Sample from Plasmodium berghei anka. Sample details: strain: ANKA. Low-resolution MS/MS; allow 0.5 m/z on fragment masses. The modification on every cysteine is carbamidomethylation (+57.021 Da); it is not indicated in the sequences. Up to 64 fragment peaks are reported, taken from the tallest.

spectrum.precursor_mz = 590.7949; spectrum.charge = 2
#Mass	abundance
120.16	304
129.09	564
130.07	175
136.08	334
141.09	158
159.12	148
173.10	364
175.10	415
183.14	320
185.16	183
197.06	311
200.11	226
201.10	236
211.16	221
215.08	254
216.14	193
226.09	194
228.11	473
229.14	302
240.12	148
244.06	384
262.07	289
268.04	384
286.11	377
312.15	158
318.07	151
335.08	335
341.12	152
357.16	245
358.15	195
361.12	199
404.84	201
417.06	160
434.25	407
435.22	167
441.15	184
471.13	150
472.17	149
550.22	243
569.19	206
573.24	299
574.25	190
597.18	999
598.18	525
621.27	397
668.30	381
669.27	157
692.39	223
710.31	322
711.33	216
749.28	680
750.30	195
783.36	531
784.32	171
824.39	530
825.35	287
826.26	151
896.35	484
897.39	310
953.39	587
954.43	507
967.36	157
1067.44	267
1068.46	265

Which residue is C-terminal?
That is arginine (R).

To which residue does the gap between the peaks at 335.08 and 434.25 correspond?
gap=99.17; residue=valine (V); residue mass=99.07

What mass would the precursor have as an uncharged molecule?
1179.575 Da = 2 × (m/z − 1.00728).

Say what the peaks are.
y4+ 597.18, y7+ 953.39, y6+ 824.39, y4+ M+1 598.18, b2+ 228.11, y1+ 175.10, y3+ 434.25, y2+ 335.08, immonium Y 136.08, y5+ 710.31, y6+ M+1 825.35, y8+ 1067.44, b3+ 357.16, a2+ 200.11, b2-NH3+ 211.16, y3-NH3+ 417.06, y2-NH3+ 318.07, b4+ 471.13

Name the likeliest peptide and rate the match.
- INENIYVCR [confident, 99%]

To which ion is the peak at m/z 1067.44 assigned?
The ion y8+ gives the peak at m/z 1067.44; it corresponds to the last 8 residues (NENIYVCR), charge 1+.

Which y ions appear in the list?
y1, y2, y3, y4, y5, y6, y7 and y8.